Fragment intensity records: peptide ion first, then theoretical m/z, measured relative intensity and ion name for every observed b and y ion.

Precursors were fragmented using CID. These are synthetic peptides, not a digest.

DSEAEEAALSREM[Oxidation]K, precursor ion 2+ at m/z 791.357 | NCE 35
294.148 160 y2
332.109 80 b3
403.146 100 b4
423.191 50 y3
525.766 90 y9²⁺
532.189 210 b5
579.292 130 y4
580.265 30 b11²⁺
590.287 70 y10²⁺
625.806 360 y11²⁺
644.786 100 b12²⁺
661.231 140 b6
666.324 460 y5
690.327 90 y12²⁺
732.268 210 b7
733.843 999 y13²⁺
779.408 529 y6
803.305 110 b8
850.445 410 y7
916.389 160 b9
921.482 460 y8
1003.421 60 b10
1050.525 430 y9
1159.523 260 b11
1179.567 290 y10
1250.604 50 y11
1288.565 539 b12
1435.601 160 b13

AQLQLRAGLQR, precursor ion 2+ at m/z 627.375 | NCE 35
175.119 20 y1
200.103 370 b2
303.178 60 y2
313.187 190 b3
350.714 20 y6²⁺
355.719 40 b6²⁺
391.238 20 b7²⁺
407.256 60 y7²⁺
416.262 60 y3
419.748 20 b8²⁺
441.246 100 b4
471.286 140 y8²⁺
473.283 380 y4
476.290 30 b9²⁺
527.828 270 y9²⁺
540.320 60 b10²⁺
544.320 789 y5
554.330 130 b5
591.857 190 y10²⁺
700.421 50 y6
710.431 420 b6
781.468 150 b7
813.505 40 y7
838.489 120 b8
941.564 40 y8
951.573 310 b9
1054.648 60 y9
1079.632 999 b10

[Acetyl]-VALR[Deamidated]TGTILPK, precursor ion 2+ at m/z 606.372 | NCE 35
213.123 50 b2
244.166 649 y2
286.194 10 y5²⁺
326.207 140 b3
357.250 749 y3
371.708 20 b7²⁺
428.250 10 b8²⁺
443.771 30 y8²⁺
470.334 60 y4
483.293 90 b4
500.314 110 y9²⁺
533.319 10 b10²⁺
535.832 170 y10²⁺
571.381 110 y5
584.340 410 b5
628.403 170 y6
641.362 10 b6
729.451 280 y7
855.493 320 b8
886.536 130 y8
968.578 999 b9
999.620 20 y9
1065.630 30 b10

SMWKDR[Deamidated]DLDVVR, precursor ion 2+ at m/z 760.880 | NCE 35
274.187 30 y2
358.701 10 y6²⁺
373.256 280 y3
403.187 20 b6²⁺
405.159 110 b3
488.283 100 y4
533.254 50 b4
558.804 120 y9²⁺
574.756 10 b9²⁺
601.367 410 y5
648.281 300 b5
651.844 360 y10²⁺
716.394 999 y6
717.364 130 y11²⁺
805.366 20 b6
873.479 120 y7
920.393 220 b7
988.506 350 y8
1033.477 30 b8
1116.601 110 y9
1148.504 140 b9
1247.573 20 b10
1302.680 20 y10
1346.641 60 b11

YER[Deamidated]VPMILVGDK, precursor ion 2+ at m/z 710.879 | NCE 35
293.113 90 b2
319.161 30 y3
418.230 20 y4
436.749 30 y8²⁺
450.198 170 b3
531.314 50 y5
549.267 220 b4
564.826 80 y10²⁺
629.347 10 y11²⁺
644.398 10 y6
872.491 999 y8
890.444 20 b7
971.559 300 y9
1102.597 30 b9
1128.645 70 y10

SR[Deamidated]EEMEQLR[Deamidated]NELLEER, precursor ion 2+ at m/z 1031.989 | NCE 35
304.162 160 y2
374.167 30 b3
433.204 569 y3
503.210 60 b4
530.275 20 y8²⁺
546.288 659 y4
586.817 20 y9²⁺
634.250 50 b5
659.372 440 y5
702.807 20 b11²⁺
763.293 130 b6
780.888 30 y12²⁺
788.415 330 y6
815.891 20 b13²⁺
845.409 20 y13²⁺
891.351 160 b7
902.458 999 y7
909.931 60 y14²⁺
944.933 40 b15²⁺
988.473 450 y15²⁺
1004.435 470 b8
1059.543 559 y8
1161.521 190 b9
1172.627 350 y9
1275.563 90 b10
1300.686 370 y10
1404.606 200 b11
1429.728 280 y11
1517.690 300 b12
1560.769 120 y12
1630.774 350 b13
1689.811 90 y13
1759.817 160 b14
1818.854 50 y14
1888.859 130 b15

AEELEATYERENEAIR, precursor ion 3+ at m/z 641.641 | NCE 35
201.087 70 b2
330.130 70 b3
359.240 20 y3
443.214 60 b4
444.238 60 y7²⁺
488.283 20 y4
508.760 60 y8²⁺
572.256 70 b5
590.291 80 y9²⁺
596.778 20 b10²⁺
602.326 20 y5
661.299 10 b11²⁺
676.334 350 y11²⁺
718.320 10 b12²⁺
731.368 30 y6
740.855 450 y12²⁺
744.341 30 b7
782.842 10 b13²⁺
797.397 340 y13²⁺
818.360 10 b14²⁺
861.918 999 y14²⁺
874.902 10 b15²⁺
907.404 10 b8
926.440 20 y15²⁺

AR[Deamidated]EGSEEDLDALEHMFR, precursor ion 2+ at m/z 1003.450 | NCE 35
322.187 50 y2
358.172 10 b3
415.194 20 b4
453.228 100 y3
552.228 10 b10²⁺
587.747 40 b11²⁺
590.287 380 y4
631.268 30 b6
688.319 10 y11²⁺
719.329 410 y5
760.311 30 b7
796.357 40 y13²⁺
824.867 280 y14²⁺
832.413 240 y6
842.860 10 b15²⁺
875.338 110 b8
889.388 999 y15²⁺
903.451 709 y7
916.394 20 b16²⁺
967.931 50 y16²⁺
1018.477 310 y8
1103.449 110 b10
1131.562 390 y9
1174.486 20 b11
1246.589 190 y10
1287.570 30 b12
1375.631 180 y11
1416.613 50 b13
1504.674 60 y12
1553.671 10 b14
1591.706 60 y13
1648.727 100 y14
1684.712 20 b15
1777.770 90 y15

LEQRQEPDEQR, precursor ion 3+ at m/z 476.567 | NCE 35
152.092 10 y2²⁺
216.614 20 y3²⁺
243.134 290 b2
264.150 20 b4²⁺
303.178 90 y2
322.654 559 y5²⁺
328.180 70 b5²⁺
371.193 30 b3
392.701 709 b6²⁺
432.220 100 y3
441.227 60 b7²⁺
451.204 10 y7²⁺
498.741 60 b8²⁺
527.294 30 b4
529.255 160 y8²⁺
547.247 80 y4
563.262 60 b9²⁺
593.284 999 y9²⁺
627.291 10 b10²⁺
644.300 879 y5
655.352 50 b5
657.805 390 y10²⁺
773.342 20 y6
784.395 280 b6

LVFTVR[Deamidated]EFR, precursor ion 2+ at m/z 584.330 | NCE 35
175.119 30 y1
213.160 240 b2
322.187 190 y2
360.228 90 b3
451.230 230 y3
461.276 120 b4
478.253 929 y7²⁺
527.788 20 y8²⁺
560.344 250 b5
608.315 549 y4
707.383 170 y5
717.429 50 b6
808.431 340 y6
846.472 90 b7
955.500 999 y7
993.540 70 b8